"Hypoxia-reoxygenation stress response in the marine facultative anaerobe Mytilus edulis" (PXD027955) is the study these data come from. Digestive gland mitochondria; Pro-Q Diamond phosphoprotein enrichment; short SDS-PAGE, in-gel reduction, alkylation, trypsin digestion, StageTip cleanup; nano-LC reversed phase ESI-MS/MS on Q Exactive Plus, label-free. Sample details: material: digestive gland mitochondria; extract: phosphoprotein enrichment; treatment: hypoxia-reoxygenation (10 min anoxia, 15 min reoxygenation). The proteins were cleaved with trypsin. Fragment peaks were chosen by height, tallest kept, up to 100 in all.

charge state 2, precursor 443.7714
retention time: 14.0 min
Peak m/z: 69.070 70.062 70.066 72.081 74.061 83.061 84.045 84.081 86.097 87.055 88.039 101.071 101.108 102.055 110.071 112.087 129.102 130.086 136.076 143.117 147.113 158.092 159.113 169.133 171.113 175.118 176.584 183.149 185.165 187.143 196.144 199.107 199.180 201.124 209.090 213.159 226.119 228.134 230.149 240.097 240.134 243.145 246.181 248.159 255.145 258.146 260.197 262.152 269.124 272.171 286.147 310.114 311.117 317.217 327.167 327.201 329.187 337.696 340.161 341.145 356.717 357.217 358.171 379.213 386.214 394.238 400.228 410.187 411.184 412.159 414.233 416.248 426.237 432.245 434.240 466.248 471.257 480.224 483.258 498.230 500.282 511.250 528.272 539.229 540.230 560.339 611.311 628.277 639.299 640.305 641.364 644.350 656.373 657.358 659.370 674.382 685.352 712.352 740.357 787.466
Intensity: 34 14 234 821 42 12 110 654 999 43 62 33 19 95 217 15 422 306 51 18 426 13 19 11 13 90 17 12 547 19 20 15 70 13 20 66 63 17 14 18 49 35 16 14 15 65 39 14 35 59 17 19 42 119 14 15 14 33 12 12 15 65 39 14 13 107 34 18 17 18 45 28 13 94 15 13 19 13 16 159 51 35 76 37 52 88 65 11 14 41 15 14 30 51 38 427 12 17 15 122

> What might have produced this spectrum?
1) VINKDGIK (very strong, 99%)

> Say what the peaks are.
  72.081 imm(V)
  84.081 imm(K-NH3)
  86.097 imm(L/I)
  87.055 imm(N)
  88.039 imm(D)
  101.108 imm(K)
  129.102 y1-H2O
  130.086 y1-NH3
  143.117 int(GI-CO)
  147.113 y1
  171.113 int(GI)
  185.165 a2
  213.159 b2
  228.134 int(IN)
  243.145 int(NK)
  260.197 y2
  317.217 y3
  327.201 b3
  337.696 y6^2
  358.171 int(NKD)
  394.238 y7^2
  414.233 y4-H2O
  432.245 y4
  471.257 int(INKD)
  560.339 y5
  656.373 y6-H2O
  657.358 y6-NH3
  674.382 y6
  787.466 y7

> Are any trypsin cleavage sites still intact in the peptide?
1 left uncut: after K4.

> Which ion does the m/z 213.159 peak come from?
m/z 213.159 corresponds to b2, i.e. the first 2 residues (VI), charge 1+.